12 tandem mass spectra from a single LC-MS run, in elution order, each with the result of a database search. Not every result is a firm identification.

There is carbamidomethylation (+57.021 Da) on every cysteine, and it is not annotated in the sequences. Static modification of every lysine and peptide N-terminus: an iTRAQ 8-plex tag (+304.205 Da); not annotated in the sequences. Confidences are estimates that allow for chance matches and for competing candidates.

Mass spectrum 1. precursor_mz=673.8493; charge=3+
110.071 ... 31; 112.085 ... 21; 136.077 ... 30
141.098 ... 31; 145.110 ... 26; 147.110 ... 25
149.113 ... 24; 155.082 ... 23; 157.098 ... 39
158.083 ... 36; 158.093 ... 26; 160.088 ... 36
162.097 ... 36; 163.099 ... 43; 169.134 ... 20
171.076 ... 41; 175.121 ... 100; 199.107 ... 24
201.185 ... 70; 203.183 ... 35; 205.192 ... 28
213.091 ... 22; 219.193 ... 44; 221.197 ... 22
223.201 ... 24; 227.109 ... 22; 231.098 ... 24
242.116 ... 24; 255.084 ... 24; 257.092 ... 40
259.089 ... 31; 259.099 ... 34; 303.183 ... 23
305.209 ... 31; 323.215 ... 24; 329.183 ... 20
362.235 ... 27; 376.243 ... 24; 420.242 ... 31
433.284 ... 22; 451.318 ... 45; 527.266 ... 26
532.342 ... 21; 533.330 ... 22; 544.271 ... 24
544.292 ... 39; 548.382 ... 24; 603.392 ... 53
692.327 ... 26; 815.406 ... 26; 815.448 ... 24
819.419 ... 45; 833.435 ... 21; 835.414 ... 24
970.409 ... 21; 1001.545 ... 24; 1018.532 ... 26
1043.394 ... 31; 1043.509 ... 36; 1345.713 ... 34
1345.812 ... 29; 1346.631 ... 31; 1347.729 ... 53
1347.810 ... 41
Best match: no confident match
Measured neutral mass: 2018.526 Da

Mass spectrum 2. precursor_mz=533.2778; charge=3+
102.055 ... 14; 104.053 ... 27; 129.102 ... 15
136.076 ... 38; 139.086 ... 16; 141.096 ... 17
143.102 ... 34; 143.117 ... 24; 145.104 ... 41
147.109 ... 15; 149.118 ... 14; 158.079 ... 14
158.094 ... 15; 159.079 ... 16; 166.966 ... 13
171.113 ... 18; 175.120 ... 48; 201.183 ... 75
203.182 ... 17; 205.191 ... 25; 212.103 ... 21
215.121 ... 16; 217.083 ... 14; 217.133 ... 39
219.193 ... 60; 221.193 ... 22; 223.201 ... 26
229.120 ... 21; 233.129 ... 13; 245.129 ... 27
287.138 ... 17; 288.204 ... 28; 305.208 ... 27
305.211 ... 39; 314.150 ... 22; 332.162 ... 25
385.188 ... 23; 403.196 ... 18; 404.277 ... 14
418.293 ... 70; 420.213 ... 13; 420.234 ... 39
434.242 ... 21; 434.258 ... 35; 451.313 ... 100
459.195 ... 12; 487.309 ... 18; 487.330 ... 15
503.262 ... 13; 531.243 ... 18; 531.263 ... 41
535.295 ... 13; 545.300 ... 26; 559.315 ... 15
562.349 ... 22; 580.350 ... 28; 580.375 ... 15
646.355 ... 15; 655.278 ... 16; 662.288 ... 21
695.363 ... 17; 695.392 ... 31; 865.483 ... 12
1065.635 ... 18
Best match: none found
Measured neutral mass: 1596.812 Da

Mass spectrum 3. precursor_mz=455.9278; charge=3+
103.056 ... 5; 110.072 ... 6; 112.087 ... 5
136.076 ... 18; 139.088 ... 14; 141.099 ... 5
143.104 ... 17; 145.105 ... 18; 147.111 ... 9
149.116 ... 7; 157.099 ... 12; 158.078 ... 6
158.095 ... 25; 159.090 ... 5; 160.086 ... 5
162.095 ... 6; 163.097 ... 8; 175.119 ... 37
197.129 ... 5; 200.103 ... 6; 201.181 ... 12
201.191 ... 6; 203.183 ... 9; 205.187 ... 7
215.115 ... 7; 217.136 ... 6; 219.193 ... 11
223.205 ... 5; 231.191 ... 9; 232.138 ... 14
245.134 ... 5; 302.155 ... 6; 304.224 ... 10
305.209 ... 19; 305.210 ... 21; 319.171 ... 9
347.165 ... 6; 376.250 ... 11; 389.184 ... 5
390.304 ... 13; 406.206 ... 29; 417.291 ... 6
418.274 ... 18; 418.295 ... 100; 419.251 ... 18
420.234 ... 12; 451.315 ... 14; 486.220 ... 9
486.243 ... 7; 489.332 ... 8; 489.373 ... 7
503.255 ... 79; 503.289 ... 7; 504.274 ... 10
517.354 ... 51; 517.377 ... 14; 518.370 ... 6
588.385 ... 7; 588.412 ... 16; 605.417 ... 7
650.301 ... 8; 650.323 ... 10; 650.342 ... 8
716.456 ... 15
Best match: none found
Measured neutral mass: 1364.762 Da

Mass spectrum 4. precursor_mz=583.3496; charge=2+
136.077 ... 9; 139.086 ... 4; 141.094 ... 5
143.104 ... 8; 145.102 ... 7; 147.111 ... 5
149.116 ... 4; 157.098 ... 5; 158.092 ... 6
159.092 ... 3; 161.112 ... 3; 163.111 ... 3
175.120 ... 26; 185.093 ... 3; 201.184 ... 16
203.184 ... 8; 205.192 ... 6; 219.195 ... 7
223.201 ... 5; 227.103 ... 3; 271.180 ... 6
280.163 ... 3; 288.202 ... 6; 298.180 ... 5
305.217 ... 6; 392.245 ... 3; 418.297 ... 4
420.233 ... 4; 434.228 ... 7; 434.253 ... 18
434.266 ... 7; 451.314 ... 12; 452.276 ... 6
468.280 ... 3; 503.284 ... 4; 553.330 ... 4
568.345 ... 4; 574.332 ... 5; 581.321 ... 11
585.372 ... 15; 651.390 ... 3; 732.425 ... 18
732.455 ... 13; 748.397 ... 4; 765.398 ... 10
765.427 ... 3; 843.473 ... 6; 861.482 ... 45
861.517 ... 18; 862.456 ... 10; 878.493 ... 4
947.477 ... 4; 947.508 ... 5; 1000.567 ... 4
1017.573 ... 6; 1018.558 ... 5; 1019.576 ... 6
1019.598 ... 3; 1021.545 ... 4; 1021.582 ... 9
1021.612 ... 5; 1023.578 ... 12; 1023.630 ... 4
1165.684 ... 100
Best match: EFPSILR
Match confidence: favoured, 75%
Measured neutral mass: 1164.685 Da
Assignments:
ion	m/z
y1-NH3	158.09
y1	175.12
y2-NH3	271.18
y2	288.20
b1	434.25
a2	553.33
y5-NH3	568.35
precursor-H2O++	574.33
b2	581.32
y5	585.37
b4	765.40
b5	878.49
precursor	1165.68

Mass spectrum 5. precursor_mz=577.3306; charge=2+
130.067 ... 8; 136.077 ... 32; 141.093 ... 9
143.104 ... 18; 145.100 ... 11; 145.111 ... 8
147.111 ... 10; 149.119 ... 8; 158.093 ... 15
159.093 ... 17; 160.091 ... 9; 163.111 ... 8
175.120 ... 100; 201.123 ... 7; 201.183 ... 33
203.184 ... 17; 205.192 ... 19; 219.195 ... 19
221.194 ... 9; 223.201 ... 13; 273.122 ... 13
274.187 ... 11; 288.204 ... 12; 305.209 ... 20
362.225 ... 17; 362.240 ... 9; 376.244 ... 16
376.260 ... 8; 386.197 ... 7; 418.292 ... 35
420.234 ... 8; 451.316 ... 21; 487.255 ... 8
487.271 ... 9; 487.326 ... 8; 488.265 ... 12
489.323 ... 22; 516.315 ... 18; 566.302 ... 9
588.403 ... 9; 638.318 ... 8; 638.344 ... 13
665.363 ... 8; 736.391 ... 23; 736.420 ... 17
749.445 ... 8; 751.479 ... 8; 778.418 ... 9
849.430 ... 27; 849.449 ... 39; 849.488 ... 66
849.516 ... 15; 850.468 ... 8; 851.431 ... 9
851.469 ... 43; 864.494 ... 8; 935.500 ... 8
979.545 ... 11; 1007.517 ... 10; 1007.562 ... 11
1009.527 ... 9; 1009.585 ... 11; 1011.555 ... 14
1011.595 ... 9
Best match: none found
Measured neutral mass: 1152.647 Da

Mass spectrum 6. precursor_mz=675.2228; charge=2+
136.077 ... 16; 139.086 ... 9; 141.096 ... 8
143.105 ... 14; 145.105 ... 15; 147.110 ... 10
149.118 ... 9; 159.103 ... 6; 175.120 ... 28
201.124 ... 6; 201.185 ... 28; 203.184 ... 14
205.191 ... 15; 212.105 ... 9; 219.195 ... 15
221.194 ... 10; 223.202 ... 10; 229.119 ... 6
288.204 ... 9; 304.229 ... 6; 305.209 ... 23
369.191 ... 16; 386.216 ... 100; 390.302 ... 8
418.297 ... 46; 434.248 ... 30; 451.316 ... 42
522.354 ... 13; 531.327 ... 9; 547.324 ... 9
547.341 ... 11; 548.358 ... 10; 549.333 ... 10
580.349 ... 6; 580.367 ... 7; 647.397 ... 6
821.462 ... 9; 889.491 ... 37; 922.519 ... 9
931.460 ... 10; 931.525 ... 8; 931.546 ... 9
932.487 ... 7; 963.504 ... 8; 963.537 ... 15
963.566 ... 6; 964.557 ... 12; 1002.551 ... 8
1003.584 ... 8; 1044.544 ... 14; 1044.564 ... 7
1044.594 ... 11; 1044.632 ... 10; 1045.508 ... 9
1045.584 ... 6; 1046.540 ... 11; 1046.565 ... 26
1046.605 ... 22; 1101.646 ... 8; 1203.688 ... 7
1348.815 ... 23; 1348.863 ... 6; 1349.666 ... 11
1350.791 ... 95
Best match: unidentified
Measured neutral mass: 1348.431 Da

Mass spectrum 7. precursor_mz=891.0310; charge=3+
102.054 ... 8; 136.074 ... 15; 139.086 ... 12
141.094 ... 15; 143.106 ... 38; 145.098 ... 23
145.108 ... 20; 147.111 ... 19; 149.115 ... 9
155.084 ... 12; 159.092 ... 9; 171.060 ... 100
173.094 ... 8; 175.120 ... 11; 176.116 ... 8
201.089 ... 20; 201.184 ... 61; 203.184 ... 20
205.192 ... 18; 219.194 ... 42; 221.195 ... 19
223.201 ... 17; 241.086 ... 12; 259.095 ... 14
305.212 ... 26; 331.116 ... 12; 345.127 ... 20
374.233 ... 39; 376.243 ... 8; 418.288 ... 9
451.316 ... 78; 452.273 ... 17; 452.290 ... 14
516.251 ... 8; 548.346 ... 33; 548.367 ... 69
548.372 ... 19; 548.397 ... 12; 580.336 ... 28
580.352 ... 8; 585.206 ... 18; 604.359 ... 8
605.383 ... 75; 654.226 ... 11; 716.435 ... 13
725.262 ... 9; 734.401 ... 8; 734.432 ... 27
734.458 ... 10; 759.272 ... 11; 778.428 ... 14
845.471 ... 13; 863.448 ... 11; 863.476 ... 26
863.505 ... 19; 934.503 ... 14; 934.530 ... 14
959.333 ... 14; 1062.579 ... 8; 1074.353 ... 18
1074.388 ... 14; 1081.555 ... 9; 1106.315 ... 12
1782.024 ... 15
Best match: no confident match
Measured neutral mass: 2670.071 Da

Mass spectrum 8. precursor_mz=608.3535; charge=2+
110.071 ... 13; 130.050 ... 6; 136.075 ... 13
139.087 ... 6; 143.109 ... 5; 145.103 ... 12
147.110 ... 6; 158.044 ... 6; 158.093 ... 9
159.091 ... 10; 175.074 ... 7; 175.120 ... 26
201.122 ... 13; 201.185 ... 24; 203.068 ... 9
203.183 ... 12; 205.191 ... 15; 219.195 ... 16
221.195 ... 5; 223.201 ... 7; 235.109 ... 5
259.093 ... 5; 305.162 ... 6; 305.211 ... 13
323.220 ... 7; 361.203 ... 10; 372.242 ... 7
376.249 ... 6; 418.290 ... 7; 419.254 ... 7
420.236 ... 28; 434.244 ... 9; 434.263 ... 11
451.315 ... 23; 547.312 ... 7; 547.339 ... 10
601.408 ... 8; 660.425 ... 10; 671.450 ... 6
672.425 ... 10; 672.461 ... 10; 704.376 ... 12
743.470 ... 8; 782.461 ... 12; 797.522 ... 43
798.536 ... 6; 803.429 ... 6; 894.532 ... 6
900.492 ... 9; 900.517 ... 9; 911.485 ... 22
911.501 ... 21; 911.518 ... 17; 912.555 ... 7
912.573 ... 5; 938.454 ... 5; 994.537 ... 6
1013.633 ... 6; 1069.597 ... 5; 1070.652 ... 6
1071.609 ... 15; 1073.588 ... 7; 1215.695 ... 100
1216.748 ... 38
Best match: ELIFSFR
Match confidence: uncertain, 40%
Measured neutral mass: 1214.692 Da
Assignments:
ion	m/z
y1-NH3	158.09
y1	175.12
y2-NH3	305.16
b1	434.26
b2	547.34
b3	660.43
y6	782.46
b5	894.53

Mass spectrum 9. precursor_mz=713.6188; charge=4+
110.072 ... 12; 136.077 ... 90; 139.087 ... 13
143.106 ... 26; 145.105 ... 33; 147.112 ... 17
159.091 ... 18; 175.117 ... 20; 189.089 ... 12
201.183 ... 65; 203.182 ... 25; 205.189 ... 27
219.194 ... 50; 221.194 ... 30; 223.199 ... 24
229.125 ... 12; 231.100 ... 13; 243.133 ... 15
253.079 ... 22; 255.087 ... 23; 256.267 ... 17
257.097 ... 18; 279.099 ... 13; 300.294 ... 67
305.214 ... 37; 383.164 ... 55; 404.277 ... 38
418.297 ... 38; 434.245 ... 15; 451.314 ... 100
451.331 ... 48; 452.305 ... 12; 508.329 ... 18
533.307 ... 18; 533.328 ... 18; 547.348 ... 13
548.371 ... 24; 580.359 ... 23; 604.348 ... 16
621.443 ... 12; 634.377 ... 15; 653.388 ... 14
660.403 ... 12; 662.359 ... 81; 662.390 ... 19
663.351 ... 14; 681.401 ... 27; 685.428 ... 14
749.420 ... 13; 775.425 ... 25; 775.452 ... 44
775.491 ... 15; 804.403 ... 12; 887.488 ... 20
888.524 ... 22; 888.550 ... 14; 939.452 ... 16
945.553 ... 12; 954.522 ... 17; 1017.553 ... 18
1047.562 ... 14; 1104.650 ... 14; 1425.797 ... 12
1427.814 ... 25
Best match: no confident match
Measured neutral mass: 2850.446 Da

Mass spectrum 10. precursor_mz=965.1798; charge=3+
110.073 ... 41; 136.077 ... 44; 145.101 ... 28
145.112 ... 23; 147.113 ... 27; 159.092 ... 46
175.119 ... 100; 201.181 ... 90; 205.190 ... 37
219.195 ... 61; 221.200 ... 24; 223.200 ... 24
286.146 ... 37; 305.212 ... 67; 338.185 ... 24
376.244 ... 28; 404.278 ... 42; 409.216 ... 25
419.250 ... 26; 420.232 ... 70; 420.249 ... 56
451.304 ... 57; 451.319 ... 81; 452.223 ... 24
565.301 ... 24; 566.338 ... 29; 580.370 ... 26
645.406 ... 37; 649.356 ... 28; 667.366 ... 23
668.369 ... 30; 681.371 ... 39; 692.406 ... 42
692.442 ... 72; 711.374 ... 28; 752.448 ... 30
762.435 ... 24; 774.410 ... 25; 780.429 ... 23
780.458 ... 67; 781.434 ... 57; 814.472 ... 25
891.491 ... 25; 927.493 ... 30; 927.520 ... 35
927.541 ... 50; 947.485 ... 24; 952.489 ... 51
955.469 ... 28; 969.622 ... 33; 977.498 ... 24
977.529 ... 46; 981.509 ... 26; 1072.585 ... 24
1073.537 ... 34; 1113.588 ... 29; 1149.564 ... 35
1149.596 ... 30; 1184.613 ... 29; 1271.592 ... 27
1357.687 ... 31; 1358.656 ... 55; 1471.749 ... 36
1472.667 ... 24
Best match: unassigned
Measured neutral mass: 2892.518 Da

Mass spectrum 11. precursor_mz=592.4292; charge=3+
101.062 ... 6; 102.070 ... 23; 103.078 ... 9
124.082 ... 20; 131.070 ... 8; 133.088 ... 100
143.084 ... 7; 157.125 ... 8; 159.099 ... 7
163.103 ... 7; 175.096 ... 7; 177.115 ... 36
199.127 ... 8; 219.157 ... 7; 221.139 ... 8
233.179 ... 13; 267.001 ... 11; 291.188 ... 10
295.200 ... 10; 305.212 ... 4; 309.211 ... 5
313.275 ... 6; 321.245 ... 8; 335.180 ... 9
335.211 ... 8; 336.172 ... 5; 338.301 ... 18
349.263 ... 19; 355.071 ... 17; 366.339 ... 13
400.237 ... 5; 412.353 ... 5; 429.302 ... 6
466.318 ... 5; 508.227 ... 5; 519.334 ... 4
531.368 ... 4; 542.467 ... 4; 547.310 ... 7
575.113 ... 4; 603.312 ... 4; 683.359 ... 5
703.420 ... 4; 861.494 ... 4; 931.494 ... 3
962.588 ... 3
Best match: no reliable match
Measured neutral mass: 1774.266 Da

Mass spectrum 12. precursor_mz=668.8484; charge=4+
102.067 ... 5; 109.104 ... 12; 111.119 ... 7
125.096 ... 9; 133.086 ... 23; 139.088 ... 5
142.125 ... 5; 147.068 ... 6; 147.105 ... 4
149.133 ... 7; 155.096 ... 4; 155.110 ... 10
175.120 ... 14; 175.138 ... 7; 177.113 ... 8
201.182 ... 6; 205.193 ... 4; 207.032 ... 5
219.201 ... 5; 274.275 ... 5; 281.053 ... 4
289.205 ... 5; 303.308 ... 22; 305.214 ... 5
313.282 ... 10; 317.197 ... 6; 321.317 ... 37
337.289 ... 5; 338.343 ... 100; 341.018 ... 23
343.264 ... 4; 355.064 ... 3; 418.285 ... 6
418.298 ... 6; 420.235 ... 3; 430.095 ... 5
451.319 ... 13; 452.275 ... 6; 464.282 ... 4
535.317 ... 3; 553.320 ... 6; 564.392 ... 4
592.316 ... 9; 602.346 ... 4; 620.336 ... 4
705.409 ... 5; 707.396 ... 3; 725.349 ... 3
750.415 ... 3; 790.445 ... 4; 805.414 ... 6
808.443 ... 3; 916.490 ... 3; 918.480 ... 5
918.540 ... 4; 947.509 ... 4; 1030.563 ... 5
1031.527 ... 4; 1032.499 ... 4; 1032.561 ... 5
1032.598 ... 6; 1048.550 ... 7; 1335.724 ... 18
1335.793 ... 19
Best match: no peptide assigned
Measured neutral mass: 2671.364 Da

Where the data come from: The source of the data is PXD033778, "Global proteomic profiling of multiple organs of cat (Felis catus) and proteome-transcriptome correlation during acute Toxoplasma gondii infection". Taxon: Felis catus. Conditions of this sample: time: 7 days post-infection. Proteolytic enzyme: trypsin. The mass spectrometer used for acquisition was TripleTOF 5600.